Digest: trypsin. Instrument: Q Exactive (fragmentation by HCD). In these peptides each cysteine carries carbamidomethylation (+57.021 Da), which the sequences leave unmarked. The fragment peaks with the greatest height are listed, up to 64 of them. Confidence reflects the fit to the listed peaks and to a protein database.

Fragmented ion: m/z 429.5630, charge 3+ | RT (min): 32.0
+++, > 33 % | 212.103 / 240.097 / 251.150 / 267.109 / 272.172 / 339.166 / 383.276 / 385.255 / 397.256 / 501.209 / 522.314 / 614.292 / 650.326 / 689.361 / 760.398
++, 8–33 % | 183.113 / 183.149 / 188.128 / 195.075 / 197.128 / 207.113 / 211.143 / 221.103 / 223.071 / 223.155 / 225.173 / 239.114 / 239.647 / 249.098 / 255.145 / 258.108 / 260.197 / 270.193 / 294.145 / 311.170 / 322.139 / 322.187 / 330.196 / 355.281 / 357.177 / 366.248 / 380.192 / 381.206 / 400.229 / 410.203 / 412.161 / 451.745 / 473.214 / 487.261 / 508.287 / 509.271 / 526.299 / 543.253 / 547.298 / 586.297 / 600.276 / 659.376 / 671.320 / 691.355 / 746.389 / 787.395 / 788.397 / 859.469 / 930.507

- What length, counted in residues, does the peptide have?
  11 residues long.

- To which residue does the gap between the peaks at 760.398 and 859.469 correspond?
  The gap is 99.071, which matches valine (V), residue mass 99.068.

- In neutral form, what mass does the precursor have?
  The expression (m/z − 1.00728) × 3 evaluates to 1285.667 Da.

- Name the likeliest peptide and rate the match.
  EQVAVAYEHLK [0.99]

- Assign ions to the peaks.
  y(2): 260.20
y(3): 397.26
y(4): 526.30
y(5): 689.36
y(6): 760.40
y(7): 859.47
y(8): 930.51
b(2): 258.11
b(3): 357.18
y(4)-H2O: 508.29
b(2)-H2O: 240.10
b(3)-H2O: 339.17
b(4)-H2O: 410.20
b(5)-H2O: 509.27
internal EHL: 380.19
internal AYEH: 501.21
internal YEHL: 543.25

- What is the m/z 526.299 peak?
  Ion: y(4). m/z: 526.299. Corresponds to the last 4 residues (EHLK), charge 1+.

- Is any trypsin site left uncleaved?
  Missed cleavages: none.

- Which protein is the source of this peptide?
  Eukaryotic translation initiation factor 3 subunit 8 (LMXM_36_6980, E9AUD5), residues 561 to 571.

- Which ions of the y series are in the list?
  y2, y3, y4, y5, y6, y7 and y8.